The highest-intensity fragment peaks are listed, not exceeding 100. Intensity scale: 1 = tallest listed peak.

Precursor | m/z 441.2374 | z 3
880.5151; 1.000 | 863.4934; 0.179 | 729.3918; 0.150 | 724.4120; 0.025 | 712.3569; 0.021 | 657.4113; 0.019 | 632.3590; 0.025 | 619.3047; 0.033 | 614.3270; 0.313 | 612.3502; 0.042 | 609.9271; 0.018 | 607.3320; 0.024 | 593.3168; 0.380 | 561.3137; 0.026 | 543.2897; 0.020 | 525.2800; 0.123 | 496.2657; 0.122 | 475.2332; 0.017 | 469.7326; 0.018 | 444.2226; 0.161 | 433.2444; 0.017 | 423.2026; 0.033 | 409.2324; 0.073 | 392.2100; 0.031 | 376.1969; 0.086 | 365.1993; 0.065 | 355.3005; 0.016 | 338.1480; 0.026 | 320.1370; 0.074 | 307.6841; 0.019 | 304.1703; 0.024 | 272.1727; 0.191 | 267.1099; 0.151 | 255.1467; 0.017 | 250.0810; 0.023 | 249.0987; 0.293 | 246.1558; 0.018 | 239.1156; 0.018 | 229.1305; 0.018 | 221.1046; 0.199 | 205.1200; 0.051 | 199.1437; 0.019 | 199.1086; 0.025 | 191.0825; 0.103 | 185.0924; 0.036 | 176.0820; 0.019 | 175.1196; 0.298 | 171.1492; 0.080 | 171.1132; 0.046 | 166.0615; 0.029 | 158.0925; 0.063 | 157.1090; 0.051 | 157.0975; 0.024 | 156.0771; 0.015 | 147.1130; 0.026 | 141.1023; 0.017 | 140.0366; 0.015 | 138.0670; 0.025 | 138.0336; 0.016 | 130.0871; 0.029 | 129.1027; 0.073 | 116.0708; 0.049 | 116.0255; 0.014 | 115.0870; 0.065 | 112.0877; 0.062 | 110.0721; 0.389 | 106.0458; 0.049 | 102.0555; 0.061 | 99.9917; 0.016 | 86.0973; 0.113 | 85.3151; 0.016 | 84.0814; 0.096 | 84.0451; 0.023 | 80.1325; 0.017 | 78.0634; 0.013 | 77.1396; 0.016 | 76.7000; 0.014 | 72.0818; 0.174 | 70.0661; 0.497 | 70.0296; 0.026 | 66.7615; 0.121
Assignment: RKLESDPSHPR
Conf.: 99%
Molecular formula: C55H92N20O18
Monoisotopic mass: 1320.6898 Da
Precursor error: +0.4 ppm
Bond coverage: 6 of 10
Taxon: Streptomyces rimosus
Annotation:
mz,ion
175.1196,y1 +R
272.1727,y2 +P
409.2324,y3 +H
205.1200,y3^2+
496.2657,y4 +S
593.3168,y5 +P
307.6841,b5^2+
729.3918,b6 +D
365.1993,b6^2+
157.1090,y1-H2O
158.0925,y1-NH3
255.1467,y2-NH3
392.2100,y3-NH3
70.0661,immonium P
84.0451,immonium E-H2O
84.0814,immonium K-NH3
86.0973,immonium L/I
102.0555,immonium E
110.0721,immonium H
112.0877,immonium R-NH3

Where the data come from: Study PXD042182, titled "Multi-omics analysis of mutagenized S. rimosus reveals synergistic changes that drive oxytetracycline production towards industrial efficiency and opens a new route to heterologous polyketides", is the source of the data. The specimen is from Streptomyces rimosus subsp. rimosus. Sample conditions: material: cells. Protease used: trypsin. The instrument in this experiment was Q Exactive HF. Fragment peaks have been charge-reduced to 1+ wherever their charge could be determined.